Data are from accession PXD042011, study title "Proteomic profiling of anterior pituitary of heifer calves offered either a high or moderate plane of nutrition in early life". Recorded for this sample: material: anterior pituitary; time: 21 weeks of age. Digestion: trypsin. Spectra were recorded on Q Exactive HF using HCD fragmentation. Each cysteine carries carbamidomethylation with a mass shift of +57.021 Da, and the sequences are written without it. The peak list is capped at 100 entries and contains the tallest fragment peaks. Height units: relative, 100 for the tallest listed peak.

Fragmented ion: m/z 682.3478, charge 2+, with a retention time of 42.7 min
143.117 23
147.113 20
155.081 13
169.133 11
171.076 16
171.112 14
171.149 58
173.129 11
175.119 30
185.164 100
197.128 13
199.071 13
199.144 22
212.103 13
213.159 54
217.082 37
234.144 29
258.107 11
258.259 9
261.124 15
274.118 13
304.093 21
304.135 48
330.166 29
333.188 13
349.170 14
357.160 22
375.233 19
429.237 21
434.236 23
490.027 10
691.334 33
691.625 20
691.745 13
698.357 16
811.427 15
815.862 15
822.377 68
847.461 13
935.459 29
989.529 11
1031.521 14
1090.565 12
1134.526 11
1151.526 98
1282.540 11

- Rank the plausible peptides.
  LVSEIMQETGTR 99%

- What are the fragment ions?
  185.16: a(2), 1151.53: y(10), 822.38: y(7), 213.16: b(2), 217.08: internal SE, 691.33: y(6), 175.12: y(1), 935.46: y(8), 330.17: internal SEI, 434.24: y(4), 429.24: b(4), 333.19: y(3), 199.07: internal SE-H2O, 258.11: internal QE

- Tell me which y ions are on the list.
  y1, y3, y4, y6, y7, y8 and y10.